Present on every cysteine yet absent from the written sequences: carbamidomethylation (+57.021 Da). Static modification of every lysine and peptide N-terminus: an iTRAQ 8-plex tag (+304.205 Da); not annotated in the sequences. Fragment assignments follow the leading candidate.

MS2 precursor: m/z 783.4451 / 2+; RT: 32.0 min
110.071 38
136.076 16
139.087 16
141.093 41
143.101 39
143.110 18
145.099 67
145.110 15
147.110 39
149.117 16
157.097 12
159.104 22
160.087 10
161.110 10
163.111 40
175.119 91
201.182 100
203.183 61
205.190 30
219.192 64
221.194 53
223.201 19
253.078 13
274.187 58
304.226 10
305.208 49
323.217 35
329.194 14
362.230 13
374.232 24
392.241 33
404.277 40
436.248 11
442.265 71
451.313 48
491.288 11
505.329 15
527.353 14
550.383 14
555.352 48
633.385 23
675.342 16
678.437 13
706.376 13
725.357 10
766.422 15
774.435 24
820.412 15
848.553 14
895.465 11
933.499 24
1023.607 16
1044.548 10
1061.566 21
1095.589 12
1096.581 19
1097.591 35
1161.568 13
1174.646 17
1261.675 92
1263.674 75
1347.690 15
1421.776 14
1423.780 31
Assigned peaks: 175.119: y1 | 274.187: y2 | 392.241: b1 | 933.499: y8 | 774.435: precursor-H2O^2 | 633.385: b3 | 1061.566: y9 | 1174.646: y10 | 820.412: y7 | 505.329: b2 | 706.376: y6 | 1044.548: y9-NH3
Proposed sequence: SLQLNTTTEVR, near certain, 99%
PTMs: only the fixed ones
Chemical formula: C59[13C]7H116N19[15N]O23
Precursor mass error: +1.9 ppm
Share of listed intensity explained: 18%
Cleavages seen: 7 of 10
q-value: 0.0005
Protein match: Basigin (C7M84_009203, A0A3R7MY06)
Taxon: Penaeus vannamei
Order not fixed by the main ion series: T6-E9

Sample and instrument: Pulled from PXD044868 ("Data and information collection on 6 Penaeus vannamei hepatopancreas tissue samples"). organism=Penaeus vannamei. The sample: material: hepatopancreas; treatment: white spot syndrome virus infection; time: 12 h post infection. The digesting enzyme was trypsin. Spectrometer: Q Exactive HF.